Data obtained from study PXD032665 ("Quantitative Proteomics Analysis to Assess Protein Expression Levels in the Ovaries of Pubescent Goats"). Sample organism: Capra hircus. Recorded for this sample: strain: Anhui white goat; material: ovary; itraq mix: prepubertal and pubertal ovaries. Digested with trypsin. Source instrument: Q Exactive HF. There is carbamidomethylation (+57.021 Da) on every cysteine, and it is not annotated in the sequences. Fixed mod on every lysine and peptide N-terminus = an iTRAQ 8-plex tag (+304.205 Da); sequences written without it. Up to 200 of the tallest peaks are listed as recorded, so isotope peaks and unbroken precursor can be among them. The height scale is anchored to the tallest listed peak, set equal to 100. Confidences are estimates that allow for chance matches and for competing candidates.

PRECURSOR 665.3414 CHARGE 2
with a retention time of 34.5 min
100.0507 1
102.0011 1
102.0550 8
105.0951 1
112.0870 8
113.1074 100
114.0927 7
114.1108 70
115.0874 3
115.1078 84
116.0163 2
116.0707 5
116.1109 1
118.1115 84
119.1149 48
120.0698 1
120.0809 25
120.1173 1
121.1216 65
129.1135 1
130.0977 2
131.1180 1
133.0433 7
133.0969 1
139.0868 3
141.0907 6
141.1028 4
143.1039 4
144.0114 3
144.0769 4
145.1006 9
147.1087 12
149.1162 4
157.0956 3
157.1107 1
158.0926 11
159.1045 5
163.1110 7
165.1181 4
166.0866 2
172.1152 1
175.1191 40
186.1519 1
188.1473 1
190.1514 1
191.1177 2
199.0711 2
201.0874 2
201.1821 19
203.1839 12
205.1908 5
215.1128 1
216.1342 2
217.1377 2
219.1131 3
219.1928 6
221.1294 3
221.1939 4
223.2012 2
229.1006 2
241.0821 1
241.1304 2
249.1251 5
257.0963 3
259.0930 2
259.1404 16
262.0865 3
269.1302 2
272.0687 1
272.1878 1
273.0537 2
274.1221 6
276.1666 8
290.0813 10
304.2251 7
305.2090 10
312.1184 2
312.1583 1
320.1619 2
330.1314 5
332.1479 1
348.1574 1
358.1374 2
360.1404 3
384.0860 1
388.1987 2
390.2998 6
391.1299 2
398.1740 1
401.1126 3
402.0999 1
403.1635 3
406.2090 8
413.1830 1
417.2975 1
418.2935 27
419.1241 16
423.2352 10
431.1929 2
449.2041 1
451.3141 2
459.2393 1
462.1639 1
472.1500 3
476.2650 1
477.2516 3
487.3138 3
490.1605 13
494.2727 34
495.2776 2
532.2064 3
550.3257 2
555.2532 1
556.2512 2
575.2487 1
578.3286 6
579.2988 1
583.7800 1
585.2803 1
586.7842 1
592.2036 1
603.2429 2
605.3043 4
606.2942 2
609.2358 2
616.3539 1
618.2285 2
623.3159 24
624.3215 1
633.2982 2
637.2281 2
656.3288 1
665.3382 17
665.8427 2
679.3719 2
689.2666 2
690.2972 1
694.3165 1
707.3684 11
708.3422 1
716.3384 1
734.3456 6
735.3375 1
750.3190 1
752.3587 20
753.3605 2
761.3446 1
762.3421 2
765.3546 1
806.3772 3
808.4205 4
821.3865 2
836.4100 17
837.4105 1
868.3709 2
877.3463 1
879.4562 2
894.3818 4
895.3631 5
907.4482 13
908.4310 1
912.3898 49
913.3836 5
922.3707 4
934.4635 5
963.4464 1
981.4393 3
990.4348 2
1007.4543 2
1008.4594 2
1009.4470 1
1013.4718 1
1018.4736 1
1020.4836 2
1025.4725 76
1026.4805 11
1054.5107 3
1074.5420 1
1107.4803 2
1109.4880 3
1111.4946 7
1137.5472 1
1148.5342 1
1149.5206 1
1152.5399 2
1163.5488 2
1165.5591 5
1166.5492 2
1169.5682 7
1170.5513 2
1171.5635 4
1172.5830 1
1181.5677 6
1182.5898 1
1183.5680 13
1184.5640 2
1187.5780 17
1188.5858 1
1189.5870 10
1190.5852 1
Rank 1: ICEEAFTR, probability 99%
PTMs: only the fixed ones | Elemental formula: C50[13C]7H92N15[15N]O18S | Theoretical neutral mass: 1328.6701 Da | Precursor mass error: -1.4 ppm | Bond coverage: 7 of 7 | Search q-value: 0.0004 | Protein match: 2-oxoglutarate dehydrogenase complex component E1 (OGDH, A0A8C2QS35) | Order not fixed by the main ion series: none
Fragment annotation: tag reporter = 113.1074; tag reporter = 115.1078; tag reporter = 118.1115; tag reporter = 114.1108; tag reporter = 121.1216; y7 = 912.3898; tag reporter = 119.1149; y1 = 175.1191; y4 = 494.2727; b1 = 418.2935; y5 = 623.3159; y6 = 752.3587; b4 = 836.4100; precursor(2+) = 665.3382; internal CEE = 419.1241; y2-NH3 = 259.1404; internal CEEA = 490.1605; b5 = 907.4482; y1-NH3 = 158.0926; b3 = 707.3684; internal CE = 290.0813; y3 = 423.2352; y3-NH3 = 406.2090; y2 = 276.1666; immonium R-NH3 = 112.0870; immonium E = 102.0550; immonium C(cam) = 133.0433; b2 = 578.3286; y6-H2O = 734.3456; a1 = 390.2998; internal EEA = 330.1314; y7-NH3 = 895.3631; internal FT = 249.1251; y5-H2O = 605.3043; a4 = 808.4205; y7-H2O = 894.3818; internal FT-CO = 221.1294; internal CE-CO = 262.0865; internal AF = 219.1131; internal CEE-H2O = 401.1126; b6 = 1054.5107; y4-NH3 = 477.2516; internal EA = 201.0874; a3 = 679.3719; y4 13C = 495.2776; precursor(2+) 13C = 665.8427; internal EE = 259.0930; a5 = 879.4562; y5-NH3 = 606.2942; a2 = 550.3257; internal AFT = 320.1619; internal EEA-H2O = 312.1184; y6 13C = 753.3605; internal AF-CO = 191.1177; b4 13C = 837.4105; internal EE-H2O = 241.0821; internal EAFT = 449.2041; y6-NH3 = 735.3375; y5(2+) = 312.1583; tag reporter = 116.1109; y5 13C = 624.3215; tag reporter = 120.1173; internal CE-H2O = 272.0687; internal EAF = 348.1574; immonium R = 129.1135; y4-H2O = 476.2650; b7-H2O = 1137.5472